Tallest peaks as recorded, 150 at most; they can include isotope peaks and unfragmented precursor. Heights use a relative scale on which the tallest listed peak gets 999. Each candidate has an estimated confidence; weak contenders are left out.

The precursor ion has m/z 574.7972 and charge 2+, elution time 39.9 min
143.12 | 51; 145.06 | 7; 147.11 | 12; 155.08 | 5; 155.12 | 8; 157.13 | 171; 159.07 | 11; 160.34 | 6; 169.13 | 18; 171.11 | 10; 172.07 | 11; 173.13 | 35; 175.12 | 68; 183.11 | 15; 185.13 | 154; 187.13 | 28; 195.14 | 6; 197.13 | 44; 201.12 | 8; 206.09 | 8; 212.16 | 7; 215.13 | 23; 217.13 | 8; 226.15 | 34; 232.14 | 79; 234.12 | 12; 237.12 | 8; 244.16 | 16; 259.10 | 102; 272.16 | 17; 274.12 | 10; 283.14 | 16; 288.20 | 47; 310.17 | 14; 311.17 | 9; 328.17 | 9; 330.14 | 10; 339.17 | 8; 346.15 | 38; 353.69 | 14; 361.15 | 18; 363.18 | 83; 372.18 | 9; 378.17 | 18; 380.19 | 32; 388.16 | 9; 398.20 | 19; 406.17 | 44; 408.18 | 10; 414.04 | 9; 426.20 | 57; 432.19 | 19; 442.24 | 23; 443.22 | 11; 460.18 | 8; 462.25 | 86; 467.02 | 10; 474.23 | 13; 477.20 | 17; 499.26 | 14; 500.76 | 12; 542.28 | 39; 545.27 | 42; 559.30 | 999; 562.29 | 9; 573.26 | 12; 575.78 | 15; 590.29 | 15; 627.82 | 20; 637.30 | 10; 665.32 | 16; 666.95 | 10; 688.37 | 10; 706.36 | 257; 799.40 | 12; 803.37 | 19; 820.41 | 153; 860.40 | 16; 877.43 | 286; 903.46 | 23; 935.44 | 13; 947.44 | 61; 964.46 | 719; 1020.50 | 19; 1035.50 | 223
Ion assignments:
559.30  y5
964.46  y9
877.43  y8
706.36  y6
1035.50  y10
157.13  a2
185.13  b2
820.41  y7
259.10  internal SGN
462.25  y4
363.18  y3
232.14  y2
175.12  y1
947.44  y9-NH3
426.20  b5-NH3
197.13  internal PV
406.17  internal SGNF
542.28  y5-NH3
346.15  y3-NH3
169.13  internal PV-CO
272.16  b3
860.40  y8-NH3
244.16  a3
590.29  b6
353.69  y6 2+
159.07  internal AS
172.07  internal GN
443.22  b5
330.14  internal ASGN
328.17  internal PVM
562.29  a6
145.06  internal SG
Peptide call: LASGNFPVMGR
Match probability: 99%
Not ruled out: none close
Formula: C50H81N15O14S
Theoretical neutral mass: 1147.5808 Da
Cleavages seen: 10 of 10
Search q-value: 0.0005
Source protein: Probable alpha,alpha-trehalose-phosphate synthase [UDP-forming] 7 (TPS7, Q9LMI0)
Location: 12-22
Observed mass: 1147.580 Da
Peptide ends: one end was not made by the enzyme
Stretches of unproven order: none

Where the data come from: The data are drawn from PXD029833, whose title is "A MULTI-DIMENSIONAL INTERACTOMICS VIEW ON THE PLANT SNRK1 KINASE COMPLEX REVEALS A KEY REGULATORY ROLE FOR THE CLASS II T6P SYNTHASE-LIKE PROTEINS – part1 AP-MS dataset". Sample: Arabidopsis thaliana. Protease for the digest: trypsin.